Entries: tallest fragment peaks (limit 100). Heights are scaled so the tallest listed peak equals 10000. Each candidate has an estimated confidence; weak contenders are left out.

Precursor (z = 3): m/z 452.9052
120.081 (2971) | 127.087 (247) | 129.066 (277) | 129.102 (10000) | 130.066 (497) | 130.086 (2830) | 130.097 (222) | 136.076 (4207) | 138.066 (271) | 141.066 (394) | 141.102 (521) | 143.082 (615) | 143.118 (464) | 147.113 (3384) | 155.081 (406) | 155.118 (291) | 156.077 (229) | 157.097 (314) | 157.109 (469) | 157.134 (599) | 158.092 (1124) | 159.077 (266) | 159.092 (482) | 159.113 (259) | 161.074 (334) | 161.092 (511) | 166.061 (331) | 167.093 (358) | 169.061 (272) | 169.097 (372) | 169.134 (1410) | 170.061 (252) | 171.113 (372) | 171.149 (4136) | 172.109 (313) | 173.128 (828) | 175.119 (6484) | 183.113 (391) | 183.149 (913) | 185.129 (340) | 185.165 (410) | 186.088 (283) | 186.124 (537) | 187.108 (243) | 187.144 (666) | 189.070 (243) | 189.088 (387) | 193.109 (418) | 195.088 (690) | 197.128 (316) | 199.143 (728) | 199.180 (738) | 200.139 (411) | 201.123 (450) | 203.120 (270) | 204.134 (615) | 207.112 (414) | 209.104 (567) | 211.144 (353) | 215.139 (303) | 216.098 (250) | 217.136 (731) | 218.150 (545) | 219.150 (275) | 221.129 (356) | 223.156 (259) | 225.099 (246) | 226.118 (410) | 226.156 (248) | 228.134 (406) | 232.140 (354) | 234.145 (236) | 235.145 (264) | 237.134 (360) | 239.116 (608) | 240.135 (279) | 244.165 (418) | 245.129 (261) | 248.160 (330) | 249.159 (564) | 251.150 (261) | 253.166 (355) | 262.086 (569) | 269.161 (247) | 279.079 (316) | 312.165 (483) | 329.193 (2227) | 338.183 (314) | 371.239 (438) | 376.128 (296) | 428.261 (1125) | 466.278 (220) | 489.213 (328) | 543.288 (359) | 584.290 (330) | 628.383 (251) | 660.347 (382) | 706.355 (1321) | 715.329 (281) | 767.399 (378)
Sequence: KVTHANYDVPGR
Posterior probability: 99%
Chemical formula: C59H93N19O18
Theoretical neutral mass: 1355.6946 Da
Precursor error: -0.6 ppm
Observed mass: 1355.694 Da
Stretches of unproven order: K1-H4
Ions assigned: immonium Y = 136.076 | y1-H2O+ = 157.109 | y1-NH3+ = 158.092 | y1+ = 175.119 | b2-NH3+ = 211.144 | y2+ = 232.140 | b5++ = 269.161 | y3-NH3+ = 312.165 | y3+ = 329.193 | VTH internal = 338.183 | y4+ = 428.261 | b4+ = 466.278 | y5+ = 543.288 | y6+ = 706.355

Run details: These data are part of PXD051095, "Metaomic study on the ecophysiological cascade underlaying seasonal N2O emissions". Long-term metaproteomics, resolved with metagenomes, was combined with ex situ kinetic tests to study the ecophysiology of a nitrous oxide (N2O)-emitting wastewater treatment plant community across seasons. The aim was to find the environmental and operational triggers of nitrification imbalance that lead to N2O emissions. Runs are activated sludge biomass samples collected over time. The sample: organism: wastewater treatment plant microbial community; extract: total protein, tryptic peptides. The peptides come from proteins digested with trypsin. The instrument was Q Exactive Plus, and the fragmentation method was HCD.